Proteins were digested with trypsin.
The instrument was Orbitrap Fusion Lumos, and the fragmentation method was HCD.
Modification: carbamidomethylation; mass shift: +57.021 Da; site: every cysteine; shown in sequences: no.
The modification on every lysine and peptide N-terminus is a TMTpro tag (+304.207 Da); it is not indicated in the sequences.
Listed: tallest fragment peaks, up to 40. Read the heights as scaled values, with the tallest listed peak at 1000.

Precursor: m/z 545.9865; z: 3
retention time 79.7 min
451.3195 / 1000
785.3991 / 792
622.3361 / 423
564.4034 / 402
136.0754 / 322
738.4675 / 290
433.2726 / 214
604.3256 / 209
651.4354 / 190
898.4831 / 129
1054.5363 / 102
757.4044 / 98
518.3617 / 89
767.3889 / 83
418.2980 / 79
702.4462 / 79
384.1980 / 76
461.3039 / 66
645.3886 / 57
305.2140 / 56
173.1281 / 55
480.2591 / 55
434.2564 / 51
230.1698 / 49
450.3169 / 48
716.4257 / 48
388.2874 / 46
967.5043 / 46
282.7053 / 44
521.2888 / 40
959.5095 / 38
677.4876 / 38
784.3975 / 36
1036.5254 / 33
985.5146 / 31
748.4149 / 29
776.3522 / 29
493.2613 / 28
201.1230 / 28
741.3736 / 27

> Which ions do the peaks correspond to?
136.0754 is immonium Y, 173.1281 is internal LS-CO, 201.1230 is internal LS, 282.7053 is y2²⁺, 305.2140 is cleaved tag, 434.2564 is b1, 451.3195 is y1, 521.2888 is b2, 564.4034 is y2, 604.3256 is b3-H2O, 622.3361 is b3, 651.4354 is y3, 738.4675 is y4, 757.4044 is a4, 767.3889 is b4-H2O, 785.3991 is b4, 898.4831 is b5, 967.5043 is b6-H2O, 985.5146 is b6, 1054.5363 is b7-H2O

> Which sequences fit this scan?
ESTYLSSLK (99%)

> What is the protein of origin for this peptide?
NGFI-A-binding protein 2 (NAB2, Q15742), residues 353 to 361.

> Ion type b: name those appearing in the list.
b1, b2, b3, b4, b5 and b6.